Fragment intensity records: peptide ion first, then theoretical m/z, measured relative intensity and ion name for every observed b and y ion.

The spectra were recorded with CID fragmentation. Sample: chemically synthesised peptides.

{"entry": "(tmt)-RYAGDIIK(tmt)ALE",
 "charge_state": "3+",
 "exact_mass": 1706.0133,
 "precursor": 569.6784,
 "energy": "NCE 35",
 "data": [[261.145, 2, "y2"], [386.271, 2, "b1"], [396.714, 100, "b5^2+"], [453.256, 10, "b6^2+"], [509.798, 9, "b7^2+"], [549.335, 1, "b2"], [688.427, 19, "b8^2+"], [689.440, 14, "y4"], [723.945, 20, "b9^2+"], [780.487, 6, "b10^2+"], [792.420, 3, "b5"], [802.524, 5, "y5"], [905.504, 2, "b6"], [915.608, 21, "y6"]]}

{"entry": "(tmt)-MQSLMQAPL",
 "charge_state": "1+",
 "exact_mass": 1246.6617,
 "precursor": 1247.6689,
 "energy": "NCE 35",
 "data": [[489.269, 2, "b2"], [576.301, 4, "b3"], [689.385, 10, "b4"], [820.426, 15, "b5"], [948.484, 49, "b6"], [1019.522, 100, "b7"], [1116.574, 3, "b8"]]}

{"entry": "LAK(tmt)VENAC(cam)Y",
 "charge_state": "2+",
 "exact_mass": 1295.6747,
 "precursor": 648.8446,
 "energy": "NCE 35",
 "data": [[342.112, 69, "y2"], [413.149, 12, "y3"], [442.774, 7, "b6^2+"], [478.292, 17, "b7^2+"], [527.192, 20, "y4"], [542.386, 36, "b3"], [556.784, 11, "y7^2+"], [558.308, 63, "b8^2+"], [592.303, 4, "y8^2+"], [641.455, 33, "b4"], [656.234, 2, "y5"], [755.303, 18, "y6"], [770.497, 45, "b5"], [884.540, 34, "b6"], [955.577, 100, "b7"], [1112.561, 3, "y7"], [1115.608, 2, "b8"]]}

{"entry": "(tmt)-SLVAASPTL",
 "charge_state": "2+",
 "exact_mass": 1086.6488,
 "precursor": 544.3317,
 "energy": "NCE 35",
 "data": [[233.150, 3, "y2"], [330.202, 67, "y3"], [417.234, 49, "y4"], [430.286, 3, "b2"], [488.271, 8, "y5"], [529.355, 13, "b3"], [559.309, 7, "y6"], [600.392, 7, "b4"], [658.377, 2, "y7"], [671.429, 62, "b5"], [758.461, 100, "b6"], [956.561, 2, "b8"]]}

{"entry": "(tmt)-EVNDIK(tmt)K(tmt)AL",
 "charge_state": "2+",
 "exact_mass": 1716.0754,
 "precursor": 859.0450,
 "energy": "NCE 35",
 "data": [[359.213, 20, "b1"], [458.281, 11, "b2"], [459.331, 13, "y4^2+"], [515.873, 56, "y5^2+"], [560.397, 16, "y3"], [572.324, 11, "b3"], [573.387, 11, "y6^2+"], [579.350, 6, "b6^2+"], [630.408, 14, "y7^2+"], [679.942, 45, "y8^2+"], [687.351, 88, "b4"], [757.979, 51, "b7^2+"], [793.498, 100, "b8^2+"], [800.435, 21, "b5"], [917.655, 23, "y4"], [1030.739, 64, "y5"], [1145.766, 7, "y6"], [1157.693, 8, "b6"], [1259.809, 14, "y7"], [1358.877, 16, "y8"]]}

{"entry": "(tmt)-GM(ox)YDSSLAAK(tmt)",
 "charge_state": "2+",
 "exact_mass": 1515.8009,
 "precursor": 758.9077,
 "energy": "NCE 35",
 "data": [[287.192, 3, "b1"], [376.276, 19, "y1"], [434.227, 3, "b2"], [447.313, 18, "y2"], [518.350, 21, "y3"], [597.290, 3, "b3"], [631.434, 7, "y4"], [712.317, 48, "b4"], [718.466, 14, "y5"], [799.349, 3, "b5"], [805.498, 100, "y6"], [886.381, 5, "b6"], [920.525, 11, "y7"], [999.465, 8, "b7"], [1070.503, 12, "b8"], [1083.588, 10, "y8"], [1141.540, 11, "b9"], [1230.624, 1, "y9"]]}

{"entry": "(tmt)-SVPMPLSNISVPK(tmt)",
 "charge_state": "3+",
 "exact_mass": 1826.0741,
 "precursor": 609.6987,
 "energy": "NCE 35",
 "data": [[376.276, 1, "y1"], [416.271, 3, "b2"], [473.328, 100, "y2"], [572.397, 6, "y3"], [592.366, 4, "y9^2+"], [644.364, 8, "b4"], [659.429, 27, "y4"], [854.501, 3, "b6"], [941.533, 1, "b7"], [1055.576, 3, "b8"]]}

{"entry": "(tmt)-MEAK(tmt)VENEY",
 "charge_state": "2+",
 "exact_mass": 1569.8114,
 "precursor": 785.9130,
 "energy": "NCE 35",
 "data": [[361.211, 11, "b1"], [459.778, 25, "b4^2+"], [490.253, 25, "b2"], [509.312, 23, "b5^2+"], [561.290, 7, "b3"], [573.833, 70, "b6^2+"], [605.811, 2, "y8^2+"], [630.855, 39, "b7^2+"], [695.376, 100, "b8^2+"], [918.548, 7, "b4"], [1010.536, 11, "y6"], [1017.617, 6, "b5"], [1081.573, 25, "y7"], [1146.659, 6, "b6"], [1210.615, 14, "y8"], [1260.702, 2, "b7"]]}

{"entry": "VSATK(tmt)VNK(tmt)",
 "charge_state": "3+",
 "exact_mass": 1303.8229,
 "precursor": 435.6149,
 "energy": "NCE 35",
 "data": [[187.108, 6, "b2"], [188.642, 1, "y1^2+"], [245.663, 4, "y2^2+"], [258.145, 1, "b3"], [295.197, 6, "y3^2+"], [359.193, 64, "b4"], [376.276, 49, "y1"], [408.263, 43, "b6^2+"], [465.285, 10, "b7^2+"], [473.826, 27, "y4^2+"], [490.319, 100, "y2"], [524.350, 43, "y5^2+"], [559.869, 47, "y6^2+"], [589.387, 79, "y3"], [603.385, 14, "y7^2+"], [716.450, 7, "b5"]]}

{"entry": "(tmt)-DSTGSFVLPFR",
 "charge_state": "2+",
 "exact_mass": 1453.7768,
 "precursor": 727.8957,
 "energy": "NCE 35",
 "data": [[345.197, 28, "b1"], [419.240, 32, "y3"], [432.229, 11, "b2"], [532.324, 18, "y4"], [533.277, 13, "b3"], [590.298, 6, "b4"], [631.393, 10, "y5"], [677.330, 13, "b5"], [778.461, 10, "y6"], [824.399, 33, "b6"], [865.493, 8, "y7"], [922.515, 28, "y8"], [923.467, 80, "b7"], [1023.562, 18, "y9"], [1036.551, 100, "b8"], [1110.594, 51, "y10"], [1133.604, 3, "b9"], [1280.672, 18, "b10"]]}

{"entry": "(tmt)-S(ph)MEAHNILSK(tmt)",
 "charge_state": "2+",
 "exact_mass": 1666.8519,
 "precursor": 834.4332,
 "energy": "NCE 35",
 "data": [[376.276, 49, "y1"], [397.169, 16, "b1"], [402.263, 8, "y5^2+"], [433.177, 3, "b5^2+"], [463.308, 45, "y2"], [490.199, 1, "b6^2+"], [506.311, 5, "y7^2+"], [528.209, 2, "b2"], [546.741, 1, "b7^2+"], [576.392, 75, "y3"], [603.283, 4, "b8^2+"], [636.353, 7, "y9^2+"], [646.799, 41, "b9^2+"], [657.252, 40, "b3"], [689.476, 31, "y4"], [728.289, 32, "b4"], [803.519, 100, "y5"], [865.348, 25, "b5"], [940.578, 59, "y6"], [979.391, 11, "b6"], [1011.615, 76, "y7"], [1092.475, 20, "b7"], [1140.657, 23, "y8"], [1205.559, 25, "b8"], [1271.698, 42, "y9"], [1292.591, 4, "b9"]]}

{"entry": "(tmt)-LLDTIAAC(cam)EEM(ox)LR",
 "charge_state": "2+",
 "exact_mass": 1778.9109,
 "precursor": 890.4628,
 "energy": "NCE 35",
 "data": [[288.203, 2, "y2"], [343.254, 43, "b1"], [435.238, 3, "y3"], [456.338, 40, "b2"], [498.218, 2, "y8^2+"], [564.281, 10, "y4"], [571.365, 100, "b3"], [605.284, 1, "y10^2+"], [662.797, 9, "y11^2+"], [672.413, 31, "b4"], [693.324, 3, "y5"], [719.339, 2, "y12^2+"], [785.497, 31, "b5"], [853.354, 12, "y6"], [856.534, 28, "b6"], [924.391, 9, "y7"], [927.571, 17, "b7"], [995.428, 13, "y8"], [1087.602, 6, "b8"], [1108.513, 8, "y9"], [1209.560, 50, "y10"], [1216.645, 10, "b9"], [1324.587, 11, "y11"], [1345.687, 11, "b10"], [1437.671, 11, "y12"], [1492.723, 2, "b11"], [1605.807, 3, "b12"]]}

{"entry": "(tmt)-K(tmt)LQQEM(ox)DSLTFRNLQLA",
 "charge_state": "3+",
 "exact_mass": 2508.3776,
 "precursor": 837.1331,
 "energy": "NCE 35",
 "data": [[414.789, 29, "b3^2+"], [478.818, 29, "b4^2+"], [543.340, 57, "b5^2+"], [587.428, 14, "b1"], [616.857, 14, "b6^2+"], [674.371, 71, "b7^2+"], [700.512, 29, "b2"], [714.426, 29, "y6"], [717.887, 29, "b8^2+"], [774.429, 43, "b9^2+"], [777.385, 29, "y13^2+"], [824.953, 14, "b10^2+"], [828.571, 14, "b3"], [861.494, 29, "y7"], [962.542, 57, "y8"], [976.537, 14, "b12^2+"], [1033.559, 14, "b13^2+"], [1075.626, 29, "y9"], [1085.672, 14, "b5"], [1090.101, 29, "b14^2+"], [1154.130, 71, "b15^2+"], [1162.658, 100, "y10"]]}

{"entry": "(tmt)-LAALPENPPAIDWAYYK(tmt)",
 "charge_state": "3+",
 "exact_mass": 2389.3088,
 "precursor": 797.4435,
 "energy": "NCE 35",
 "data": [[343.254, 2, "b1"], [351.705, 3, "y3^2+"], [376.276, 23, "y1"], [414.291, 2, "b2"], [480.263, 2, "y5^2+"], [485.328, 8, "b3"], [537.776, 1, "y6^2+"], [539.339, 49, "y2"], [594.319, 5, "y7^2+"], [598.413, 44, "b4"], [629.837, 2, "y8^2+"], [678.363, 2, "y9^2+"], [695.465, 1, "b5"], [702.402, 62, "y3"], [726.890, 100, "y10^2+"], [773.440, 30, "y4"], [783.911, 13, "y11^2+"], [824.508, 14, "b6"], [848.433, 2, "y12^2+"], [896.959, 14, "y13^2+"], [938.551, 80, "b7"], [953.501, 1, "y14^2+"], [959.519, 8, "y5"], [1035.604, 2, "b8"], [1074.546, 20, "y6"], [1187.630, 4, "y7"], [1203.693, 4, "b10"], [1316.778, 4, "b11"], [1355.720, 2, "y9"], [1431.804, 3, "b12"], [1452.772, 1, "y10"]]}